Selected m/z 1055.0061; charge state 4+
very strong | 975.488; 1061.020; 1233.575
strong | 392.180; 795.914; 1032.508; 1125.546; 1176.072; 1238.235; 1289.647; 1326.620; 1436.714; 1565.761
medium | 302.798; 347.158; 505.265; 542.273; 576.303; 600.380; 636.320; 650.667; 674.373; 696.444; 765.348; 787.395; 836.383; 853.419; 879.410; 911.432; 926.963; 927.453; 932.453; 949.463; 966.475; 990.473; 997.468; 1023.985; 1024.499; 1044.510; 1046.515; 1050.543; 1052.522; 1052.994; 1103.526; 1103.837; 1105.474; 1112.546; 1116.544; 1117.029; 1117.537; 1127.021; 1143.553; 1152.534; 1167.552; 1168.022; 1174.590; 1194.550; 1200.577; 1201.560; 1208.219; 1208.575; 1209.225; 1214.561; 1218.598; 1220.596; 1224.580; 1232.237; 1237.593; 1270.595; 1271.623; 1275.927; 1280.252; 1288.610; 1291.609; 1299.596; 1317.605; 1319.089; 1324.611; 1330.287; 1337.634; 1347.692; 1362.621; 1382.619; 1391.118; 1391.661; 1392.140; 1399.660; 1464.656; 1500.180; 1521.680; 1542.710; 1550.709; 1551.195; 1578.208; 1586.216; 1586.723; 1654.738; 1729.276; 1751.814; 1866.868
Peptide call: DLYLASVFHATAFEWDTEGNPFDQDIYGREELRSPK - 99%
PTMs: none; Formula: C191H274N48O61; Precursor error: +3.3 ppm; Explained intensity: 72%; Bond coverage: 23 of 35; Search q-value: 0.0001; Protein match: Serpin H1 (Serpinh1, P19324); Species: Mus musculus
Fragment assignments: y5 = 600.38 | y11 2+ = 674.37 | y13 2+ = 795.91 | y14 2+ = 853.42 | y15 2+ = 926.96 | y16 2+ = 975.49 | y16 3+ = 650.67 | y17 2+ = 1032.51 | y18 2+ = 1061.02 | y19 2+ = 1125.55 | y20 2+ = 1176.07 | y21 2+ = 1233.58 | y22 2+ = 1326.62 | y23 2+ = 1391.12 | y24 2+ = 1464.66 | y25 2+ = 1500.18 | y26 2+ = 1550.71 | y27 2+ = 1586.22 | y28 2+ = 1654.74 | y28 3+ = 1103.53 | y29 3+ = 1152.53 | y31 3+ = 1214.56 | y32 3+ = 1238.24 | y33 3+ = 1275.93 | y34 3+ = 1330.29 | b3 = 392.18 | b4 = 505.27 | b5 = 576.30 | b9 = 1046.52 | b11 = 1218.60 | b12 = 1289.65 | b13 = 1436.71 | b14 = 1565.76 | b15 = 1751.81 | b16 = 1866.87 | y13-NH3 2+ = 787.40 | y16-H2O 2+ = 966.48 | y17-NH3 2+ = 1023.99 | y18-NH3 2+ = 1052.52 | y19-H2O 2+ = 1116.54 | y19-NH3 2+ = 1117.03 | y20-NH3 2+ = 1167.55 | y21-H2O 2+ = 1224.58 | y22-H2O 2+ = 1317.61 | y23-NH3 2+ = 1382.62 | b12-H2O = 1271.62 | b12-H2O 2+ = 636.32 | y19-NH3 2+ isotope = 1117.54 | y27 2+ isotope = 1586.72

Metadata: Material from Mus musculus was analysed. Experimental condition: strain: NRAS-mutated mouse melanoma cells; material: cultured melanoma cells; medium: HAM F-12 with 10% fetal bovine serum; extract: anti-ARAF immunoprecipitation, on-bead tryptic digest. Digestion of the proteins employed trypsin. Acquired on Q Exactive HF-X with HCD.